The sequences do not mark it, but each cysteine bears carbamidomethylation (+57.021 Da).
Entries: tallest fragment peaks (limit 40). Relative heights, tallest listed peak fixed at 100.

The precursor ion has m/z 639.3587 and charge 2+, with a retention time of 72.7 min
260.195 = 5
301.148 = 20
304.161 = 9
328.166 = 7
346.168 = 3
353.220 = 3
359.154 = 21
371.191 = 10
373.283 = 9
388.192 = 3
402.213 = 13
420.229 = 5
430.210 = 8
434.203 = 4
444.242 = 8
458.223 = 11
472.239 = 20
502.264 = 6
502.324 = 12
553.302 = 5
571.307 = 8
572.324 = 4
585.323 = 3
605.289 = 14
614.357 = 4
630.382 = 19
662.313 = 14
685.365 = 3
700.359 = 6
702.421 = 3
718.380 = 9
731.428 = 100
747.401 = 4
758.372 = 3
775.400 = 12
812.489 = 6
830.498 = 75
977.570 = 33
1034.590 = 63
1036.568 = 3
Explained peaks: 260.195 [y2 +IK], 373.283 [y3 +L], 502.324 [y4 +E], 630.382 [y5 +Q], 731.428 [y6 +T], 830.498 [y7 +V], 977.570 [y8 +F], 1034.590 [y9 +G], 301.148 [b4], 812.489 [y7-H2O], 430.210 [b5-H2O], 758.372 [b8-H2O], 359.154 [internal TQE], 371.191 [internal QEL], 458.223 [internal VTQE], 472.239 [internal TQEL]
Putative peptide: GSVGFVTQELIK
How sure: 0.99
Formula: C58H96N14O18
Mass error: +0.1 ppm
Explained intensity: 73%
Backbone bonds with an ion: 8 of 11
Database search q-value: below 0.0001
Protein's organism: Schizosaccharomyces pombe
Precursor neutral mass: 1276.703 Da
Residues whose order the peaks leave open: G1-V3, I11-K12

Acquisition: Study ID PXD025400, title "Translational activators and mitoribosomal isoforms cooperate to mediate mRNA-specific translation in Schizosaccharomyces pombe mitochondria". The sample analysed here came from Schizosaccharomyces pombe 927. Recorded for this sample: material: mitochondria; extract: anti-cMyc immunoprecipitate. The protein sample was treated with trypsin for digestion. Measured on timsTOF Pro.